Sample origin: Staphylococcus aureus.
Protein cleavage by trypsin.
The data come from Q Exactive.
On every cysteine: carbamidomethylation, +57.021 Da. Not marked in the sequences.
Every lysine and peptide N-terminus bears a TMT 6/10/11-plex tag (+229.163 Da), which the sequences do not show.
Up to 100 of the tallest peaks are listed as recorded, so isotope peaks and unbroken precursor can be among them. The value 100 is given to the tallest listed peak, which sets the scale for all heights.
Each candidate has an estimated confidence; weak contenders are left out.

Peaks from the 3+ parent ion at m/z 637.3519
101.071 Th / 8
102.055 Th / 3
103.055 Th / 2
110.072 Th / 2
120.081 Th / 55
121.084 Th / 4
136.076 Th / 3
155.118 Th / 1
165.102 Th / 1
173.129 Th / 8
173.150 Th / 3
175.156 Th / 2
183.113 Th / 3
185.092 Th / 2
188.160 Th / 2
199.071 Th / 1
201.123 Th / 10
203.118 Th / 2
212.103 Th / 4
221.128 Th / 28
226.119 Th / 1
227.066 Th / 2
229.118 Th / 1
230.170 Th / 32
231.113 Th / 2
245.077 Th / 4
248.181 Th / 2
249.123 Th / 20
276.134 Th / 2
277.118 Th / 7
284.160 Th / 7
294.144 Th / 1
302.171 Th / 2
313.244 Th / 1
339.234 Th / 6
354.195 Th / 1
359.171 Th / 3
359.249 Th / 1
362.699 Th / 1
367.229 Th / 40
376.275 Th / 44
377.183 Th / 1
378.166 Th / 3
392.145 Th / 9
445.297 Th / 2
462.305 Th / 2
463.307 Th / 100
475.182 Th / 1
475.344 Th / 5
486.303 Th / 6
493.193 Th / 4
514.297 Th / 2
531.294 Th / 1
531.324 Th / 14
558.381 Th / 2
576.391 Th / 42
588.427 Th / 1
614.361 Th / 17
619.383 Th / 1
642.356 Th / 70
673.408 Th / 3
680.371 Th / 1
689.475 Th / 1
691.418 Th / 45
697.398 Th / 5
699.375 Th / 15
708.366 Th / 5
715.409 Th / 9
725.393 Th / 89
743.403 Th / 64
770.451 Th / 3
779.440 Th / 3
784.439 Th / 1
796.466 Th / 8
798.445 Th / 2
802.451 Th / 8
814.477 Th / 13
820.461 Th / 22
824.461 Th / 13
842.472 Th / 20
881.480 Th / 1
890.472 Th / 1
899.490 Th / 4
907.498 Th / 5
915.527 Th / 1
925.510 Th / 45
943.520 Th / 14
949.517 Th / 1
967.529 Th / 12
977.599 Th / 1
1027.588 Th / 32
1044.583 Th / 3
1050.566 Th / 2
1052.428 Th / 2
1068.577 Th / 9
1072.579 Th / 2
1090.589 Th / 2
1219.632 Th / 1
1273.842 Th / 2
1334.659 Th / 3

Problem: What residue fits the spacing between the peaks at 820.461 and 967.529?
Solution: With a residue mass of 147.068, phenylalanine (F) matches the gap of 147.068.

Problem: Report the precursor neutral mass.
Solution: 1909.034 Da = 3 × (m/z − 1.00728).

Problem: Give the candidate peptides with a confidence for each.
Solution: HFQTVTFEDLSK
Confidence: very strong, 99%
Other possibilities: nothing close

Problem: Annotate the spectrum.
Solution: y1 +K at 376.275; y2 +S at 463.307; y3 +L at 576.391; y4 +D at 691.418; y5 +E at 820.461; y6 +F at 967.529; y7 +T at 1068.577; b1 +H at 367.229; b2 +F at 514.297; b3 +Q at 642.356; b4 +T at 743.403; b5 +V at 842.472; b6 +T at 943.520; b7 +F at 1090.589; b8 +E at 1219.632; b9 +D at 1334.659; y1-NH3 at 359.249; y2-H2O at 445.297; y3-H2O at 558.381; y4-H2O at 673.408; y5-H2O at 802.451; y6-H2O at 949.517; y7-H2O at 1050.566; b4-H2O at 725.393; b5-H2O at 824.461; b6-H2O at 925.510; b7-H2O at 1072.579; a1 at 339.234; a2 at 486.303; a3 at 614.361; a4 at 715.409; a5 at 814.477; a6 at 915.527; internal-TV-CO at 173.129; internal-TV-H2O at 183.113; internal-TV at 201.123; internal-TF-CO at 221.128; internal-ED-H2O at 227.066; internal-DL at 229.118; internal-TF-H2O at 231.113; internal-ED at 245.077; internal-TF at 249.123; internal-FQ at 276.134; internal-FE at 277.118; internal-TVT-H2O at 284.160; internal-TVT at 302.171; internal-FQT-H2O at 359.171; internal-FQT at 377.183; internal-TFE at 378.166; internal-FED at 392.145; internal-TFED at 493.193; imm(Q) at 101.071; imm(E) at 102.055; imm(H) at 110.072; imm(F) at 120.081; whole tag at 230.170; imm(F) iso1 at 121.084

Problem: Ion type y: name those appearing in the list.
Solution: y1, y2, y3, y4, y5, y6 and y7.

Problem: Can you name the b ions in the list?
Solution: b1, b2, b3, b4, b5, b6, b7, b8 and b9.

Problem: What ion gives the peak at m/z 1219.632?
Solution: For m/z 1219.632, the assignment is b8: the first 8 residues (HFQTVTFE), charge 1+.

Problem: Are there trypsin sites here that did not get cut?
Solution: No missed cleavages.